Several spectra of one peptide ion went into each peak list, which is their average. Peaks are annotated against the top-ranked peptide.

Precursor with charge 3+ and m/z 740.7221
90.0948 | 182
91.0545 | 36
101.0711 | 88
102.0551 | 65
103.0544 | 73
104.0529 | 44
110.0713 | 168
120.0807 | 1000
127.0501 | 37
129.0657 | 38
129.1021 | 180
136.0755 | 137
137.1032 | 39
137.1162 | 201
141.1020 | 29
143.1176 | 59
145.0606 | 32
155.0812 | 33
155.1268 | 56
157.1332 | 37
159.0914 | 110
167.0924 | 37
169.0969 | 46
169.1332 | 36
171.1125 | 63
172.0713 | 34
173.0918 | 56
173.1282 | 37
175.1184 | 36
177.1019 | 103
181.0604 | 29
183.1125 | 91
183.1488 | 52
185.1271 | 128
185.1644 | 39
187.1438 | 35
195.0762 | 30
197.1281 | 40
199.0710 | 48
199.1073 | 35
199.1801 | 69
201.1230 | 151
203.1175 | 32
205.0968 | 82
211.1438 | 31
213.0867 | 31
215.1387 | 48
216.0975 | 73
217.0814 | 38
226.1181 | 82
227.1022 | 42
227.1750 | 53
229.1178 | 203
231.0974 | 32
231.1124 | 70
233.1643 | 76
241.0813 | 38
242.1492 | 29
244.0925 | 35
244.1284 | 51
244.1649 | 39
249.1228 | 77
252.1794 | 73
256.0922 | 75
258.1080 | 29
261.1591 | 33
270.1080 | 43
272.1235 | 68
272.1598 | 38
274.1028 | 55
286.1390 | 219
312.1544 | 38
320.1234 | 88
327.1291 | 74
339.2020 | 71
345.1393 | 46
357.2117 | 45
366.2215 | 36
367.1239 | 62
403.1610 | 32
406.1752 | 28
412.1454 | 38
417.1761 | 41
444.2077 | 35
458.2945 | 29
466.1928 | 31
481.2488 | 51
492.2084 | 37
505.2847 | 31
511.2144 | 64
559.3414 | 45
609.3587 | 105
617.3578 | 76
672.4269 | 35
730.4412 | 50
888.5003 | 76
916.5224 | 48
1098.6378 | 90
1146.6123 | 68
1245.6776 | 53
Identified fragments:
155.13 y1
252.18 y2
366.22 y3
481.25 y4
617.36 y5
730.44 y6
916.52 y7
1146.61 y9
1245.68 y10
229.12 b2
286.14 b3
137.12 y1-H2O
357.21 y6-NH3^2
201.12 a2
256.09 int(GDT-H2O)
272.12 int(DGV)
272.16 int(TAV)
274.10 int(GDT)
320.12 int(FGD)
327.13 int(DNP)
345.14 int(GDTA)
417.18 int(TEW)
102.06 E immonium
120.08 F immonium
159.09 W immonium
ID: IDGVFGDTAVVTEWLK(+8.01)DNPK(+8.01)
P(correct): 0.99
Mods: a heavy SILAC label on K16 and a heavy SILAC label on K20
Formula: C88[13C]12H154N20[15N]4O32
Theoretical neutral mass: 2219.1445 Da
Explained intensity: 42%
Bonds covered: 11 of 19
Protein: Putative ABC transporter arginine-binding protein 2 (artI, P30859)
Location: 168-187
Organism: Escherichia coli
Stretches of unproven order: I1-D2, V4-V10, T12-E13

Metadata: The sample was prepared from Escherichia coli. Fragmentation = HCD.